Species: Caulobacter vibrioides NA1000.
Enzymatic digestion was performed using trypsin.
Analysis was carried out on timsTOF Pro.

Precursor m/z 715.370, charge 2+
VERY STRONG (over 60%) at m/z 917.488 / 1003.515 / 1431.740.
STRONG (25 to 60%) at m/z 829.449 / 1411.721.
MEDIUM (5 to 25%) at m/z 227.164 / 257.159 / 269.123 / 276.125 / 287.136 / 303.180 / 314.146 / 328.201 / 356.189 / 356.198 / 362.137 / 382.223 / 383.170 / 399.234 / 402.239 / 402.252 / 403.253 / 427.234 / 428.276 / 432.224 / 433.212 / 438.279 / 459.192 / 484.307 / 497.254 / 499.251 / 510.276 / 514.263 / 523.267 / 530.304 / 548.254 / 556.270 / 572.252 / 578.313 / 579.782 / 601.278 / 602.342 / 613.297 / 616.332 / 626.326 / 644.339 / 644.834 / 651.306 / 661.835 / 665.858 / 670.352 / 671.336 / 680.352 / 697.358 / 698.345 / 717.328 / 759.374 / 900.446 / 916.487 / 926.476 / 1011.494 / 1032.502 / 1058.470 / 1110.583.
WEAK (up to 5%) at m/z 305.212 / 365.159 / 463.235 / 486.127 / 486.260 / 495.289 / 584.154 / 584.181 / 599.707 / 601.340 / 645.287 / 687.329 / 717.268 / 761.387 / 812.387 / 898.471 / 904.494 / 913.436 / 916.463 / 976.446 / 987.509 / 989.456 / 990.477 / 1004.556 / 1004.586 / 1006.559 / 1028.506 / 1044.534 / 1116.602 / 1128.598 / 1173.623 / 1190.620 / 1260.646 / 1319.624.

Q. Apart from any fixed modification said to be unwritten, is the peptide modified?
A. Yes, modified as follows: deamidation on N10.

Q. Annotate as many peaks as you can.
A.
mz,ion
1003.52,y10
829.45,y8
916.49,y9
399.23,a6
530.30,y5
514.26,b7
644.34,y14^2
671.34,y15-NH3^2
314.15,b5
578.31,y12-H2O^2
427.23,b6
303.18,y3
900.45,b11
402.25,y4
1011.49,b12-NH3
812.39,b10-NH3
1116.60,y11
898.47,y9-H2O
601.34,y6
1028.51,b12
1173.62,y12

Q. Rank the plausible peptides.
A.
1. AAGGGLSSLN[Deamidated]AQVGAR 85%

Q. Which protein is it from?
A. Iron-regulated outer membrane virulence protein (CCNA_01196, A0A0H3C8V7), residues 142 to 157.

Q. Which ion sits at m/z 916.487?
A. m/z 916.487 is labelled y9, which refers to the last 9 residues (SLNAQVGAR), charge 1+.

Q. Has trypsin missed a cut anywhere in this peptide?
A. There are none.

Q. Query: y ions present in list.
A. y3, y4, y5, y6, y8, y9, y10, y11, y12 and y14.